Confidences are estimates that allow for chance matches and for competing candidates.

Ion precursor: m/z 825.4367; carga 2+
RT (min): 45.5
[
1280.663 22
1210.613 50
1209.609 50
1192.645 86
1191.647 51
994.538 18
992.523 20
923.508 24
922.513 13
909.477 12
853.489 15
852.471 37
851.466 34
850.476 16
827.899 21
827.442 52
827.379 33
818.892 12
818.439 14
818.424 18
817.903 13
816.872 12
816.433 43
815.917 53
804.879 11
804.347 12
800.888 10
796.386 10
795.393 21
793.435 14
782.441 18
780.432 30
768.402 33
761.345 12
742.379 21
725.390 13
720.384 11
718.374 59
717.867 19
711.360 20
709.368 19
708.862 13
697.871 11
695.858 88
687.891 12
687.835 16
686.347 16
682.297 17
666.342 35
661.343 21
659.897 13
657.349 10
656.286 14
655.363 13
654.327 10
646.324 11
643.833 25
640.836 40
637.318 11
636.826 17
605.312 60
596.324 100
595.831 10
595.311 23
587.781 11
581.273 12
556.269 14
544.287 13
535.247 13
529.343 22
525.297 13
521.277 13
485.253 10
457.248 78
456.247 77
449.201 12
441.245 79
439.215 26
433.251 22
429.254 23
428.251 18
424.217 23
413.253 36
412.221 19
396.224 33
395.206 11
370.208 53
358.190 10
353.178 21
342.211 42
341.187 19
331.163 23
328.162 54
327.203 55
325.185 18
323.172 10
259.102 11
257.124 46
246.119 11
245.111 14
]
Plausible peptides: {"ANAIAPGFIITDM[Oxidation]TAK": "90%"}
Bond coverage: 7 of 15
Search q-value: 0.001
Source protein: 3-oxoacyl-[acyl-carrier-protein] reductase (fabG, A0A076IUR5)
Residues: 181-196
Organism: Phocaeicola dorei
Residues the ladder does not order: A1-A3, P6-G7, T11-K16
Peak identities:
m/z 257.124: b3
m/z 342.211: a4
m/z 353.178: b4-17
m/z 370.208: b4
m/z 413.253: a5
m/z 424.217: b5-17
m/z 441.245: b5
m/z 449.201: y4-17
m/z 521.277: b6-17
m/z 595.311: b7
m/z 605.312: y11(2+)
m/z 640.836: y12(2+)
m/z 682.297: y6
m/z 742.379: b8
m/z 793.435: precursor-64(2+)
m/z 795.393: y7
m/z 816.433: precursor-18(2+)
m/z 1209.609: y11
m/z 1210.613: y11+i
m/z 1280.663: y12

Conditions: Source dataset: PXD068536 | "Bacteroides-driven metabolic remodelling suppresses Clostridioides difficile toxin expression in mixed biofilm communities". The sample under study is from Phocaeicola dorei CL02T00C15. Sample details: strain: CL02T00C15; medium: SAB+ broth. Digested with trypsin. Measured on timsTOF Pro.